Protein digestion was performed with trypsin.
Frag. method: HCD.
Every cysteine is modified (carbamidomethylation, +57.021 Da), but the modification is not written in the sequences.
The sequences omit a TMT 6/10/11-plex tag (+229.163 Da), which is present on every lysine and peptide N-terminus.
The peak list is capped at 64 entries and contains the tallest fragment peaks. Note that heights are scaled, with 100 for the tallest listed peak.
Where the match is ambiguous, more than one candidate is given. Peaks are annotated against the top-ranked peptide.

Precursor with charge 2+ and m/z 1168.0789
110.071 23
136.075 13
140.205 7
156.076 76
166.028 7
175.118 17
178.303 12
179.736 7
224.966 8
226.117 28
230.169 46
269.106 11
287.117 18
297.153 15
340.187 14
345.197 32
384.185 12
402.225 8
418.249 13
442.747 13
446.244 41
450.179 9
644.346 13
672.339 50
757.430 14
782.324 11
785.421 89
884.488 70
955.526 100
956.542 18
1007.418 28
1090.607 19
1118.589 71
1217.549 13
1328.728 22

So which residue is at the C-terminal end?
Histidine, i.e. H.

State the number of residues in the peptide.
19 residues long.

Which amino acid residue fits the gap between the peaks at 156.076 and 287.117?
The spacing of 131.041 matches methionine (M), whose residue mass is 131.040.

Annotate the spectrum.
ion	m/z
imm. H	110.071
imm. Y	136.075
y1	156.076
int(PQ)	226.117
whole tag	230.169
y2-H2O	269.106
y2	287.117
int(PQA)	297.153
int(PEL)	340.187
b1	345.197
int(PQAS)	384.185
a2	418.249
b2	446.244
y3	450.179
a4	644.346
b4	672.339
a5	757.430
b5	785.421
b6	884.488
b7	955.526
y9	1007.418
b8	1118.589
y11	1217.549
b10	1328.728

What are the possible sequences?
DTPELVAYPLPQASSSYMH
How sure: 99%

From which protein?
Heterogeneous nuclear ribonucleoprotein L-like (HNRNPLL, Q8WVV9, Homo sapiens), residues 310 to 328; number of other genes with the same peptide: 1.

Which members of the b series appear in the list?
b1, b2, b4, b5, b6, b7, b8 and b10.

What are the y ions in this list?
y1, y2, y3, y9 and y11.